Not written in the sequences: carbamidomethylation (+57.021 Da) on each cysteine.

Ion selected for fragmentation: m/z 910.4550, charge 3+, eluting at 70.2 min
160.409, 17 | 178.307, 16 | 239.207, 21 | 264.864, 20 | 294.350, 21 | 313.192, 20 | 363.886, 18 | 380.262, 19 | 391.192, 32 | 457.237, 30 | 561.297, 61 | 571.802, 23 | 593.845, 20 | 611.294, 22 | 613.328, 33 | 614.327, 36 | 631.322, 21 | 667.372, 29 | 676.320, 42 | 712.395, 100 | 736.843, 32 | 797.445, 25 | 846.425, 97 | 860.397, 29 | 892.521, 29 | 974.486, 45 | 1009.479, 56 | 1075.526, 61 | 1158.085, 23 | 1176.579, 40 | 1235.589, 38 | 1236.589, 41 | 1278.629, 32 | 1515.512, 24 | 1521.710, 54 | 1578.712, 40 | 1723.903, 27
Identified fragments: 391.19 (y3), 457.24 (b3), 561.30 (y5), 613.33 (b5), 676.32 (y6), 712.40 (b6), 846.43 (y8), 860.40 (y17-NH3(2+)), 974.49 (y9), 1009.48 (y20(2+)), 1075.53 (y10), 1176.58 (y11), 1578.71 (y15)
Assignment: VDK[Glutaryl]GVVPLAGTDGETTTQGLDGLSER, uncertain
Precursor neutral mass: 2728.343 Da

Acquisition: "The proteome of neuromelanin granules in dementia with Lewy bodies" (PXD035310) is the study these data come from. Sample source (organism): Homo sapiens. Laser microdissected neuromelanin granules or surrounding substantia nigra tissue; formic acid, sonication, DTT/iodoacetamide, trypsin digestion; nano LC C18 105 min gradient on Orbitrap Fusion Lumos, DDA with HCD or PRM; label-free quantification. Proteolytic enzyme: trypsin. Fragmentation by HCD; spectra measured on Orbitrap Fusion Lumos.